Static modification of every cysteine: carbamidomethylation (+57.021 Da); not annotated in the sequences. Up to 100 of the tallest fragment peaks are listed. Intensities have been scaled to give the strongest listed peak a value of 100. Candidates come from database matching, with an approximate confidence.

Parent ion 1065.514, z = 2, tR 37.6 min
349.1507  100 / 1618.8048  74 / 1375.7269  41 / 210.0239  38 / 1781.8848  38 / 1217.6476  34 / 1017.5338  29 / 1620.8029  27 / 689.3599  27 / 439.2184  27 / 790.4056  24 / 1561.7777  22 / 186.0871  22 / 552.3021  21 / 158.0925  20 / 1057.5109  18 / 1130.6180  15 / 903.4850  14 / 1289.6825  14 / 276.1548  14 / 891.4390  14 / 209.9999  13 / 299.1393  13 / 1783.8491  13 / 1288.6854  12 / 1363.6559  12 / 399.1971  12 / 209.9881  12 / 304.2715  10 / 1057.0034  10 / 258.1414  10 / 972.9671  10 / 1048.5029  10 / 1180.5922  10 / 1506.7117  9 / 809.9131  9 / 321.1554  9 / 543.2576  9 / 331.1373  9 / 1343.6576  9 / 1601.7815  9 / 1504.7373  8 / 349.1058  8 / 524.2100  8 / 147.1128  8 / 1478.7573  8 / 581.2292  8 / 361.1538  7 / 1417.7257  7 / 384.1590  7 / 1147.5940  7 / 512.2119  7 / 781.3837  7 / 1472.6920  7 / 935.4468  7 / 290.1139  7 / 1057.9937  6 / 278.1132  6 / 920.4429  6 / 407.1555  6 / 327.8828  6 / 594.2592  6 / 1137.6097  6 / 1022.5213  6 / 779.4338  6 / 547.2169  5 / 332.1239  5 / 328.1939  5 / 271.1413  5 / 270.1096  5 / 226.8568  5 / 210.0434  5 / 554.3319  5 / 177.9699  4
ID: NAYYGGESASLNLTHLYEK
Match probability: 0.99
Modifications: none; Elemental formula: C95H140N24O32; Calculated monoisotopic mass: 2129.0065 Da; Protein match: Rab GDP dissociation inhibitor (TGGT1_202380, A0A125YTR7); Location: 36-54
Assigned peaks:
y1: 147.1128
y2: 276.1548
y3: 439.2184
y4: 552.3021
y5: 689.3599
y6: 790.4056
y7: 903.4850
y8: 1017.5338
y9: 1130.6180
y10: 1217.6476
y11: 1288.6854
y12: 1375.7269
y14: 1561.7777
y15: 1618.8048
y15^2: 809.9131
y16: 1781.8848
y16^2: 891.4390
y17^2: 972.9671
b2: 186.0871
b3: 349.1507
b4: 512.2119
y2-18: 258.1414
y15-17: 1601.7815
b3-18: 331.1373
b3-17: 332.1239
a2: 158.0925
a3: 321.1554
prec-17^2: 1057.0034
int. YGG: 278.1132
int. YGGE: 407.1555
int. HLYE: 543.2576
prec-17^2 M+1: 1057.5109
y11 M+1: 1289.6825

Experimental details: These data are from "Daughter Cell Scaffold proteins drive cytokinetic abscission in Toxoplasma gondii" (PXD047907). Sample origin: Toxoplasma gondii GT1. Recorded for this sample: material: tachyzoites. Digestion of the proteins employed trypsin. Measured on Q Exactive.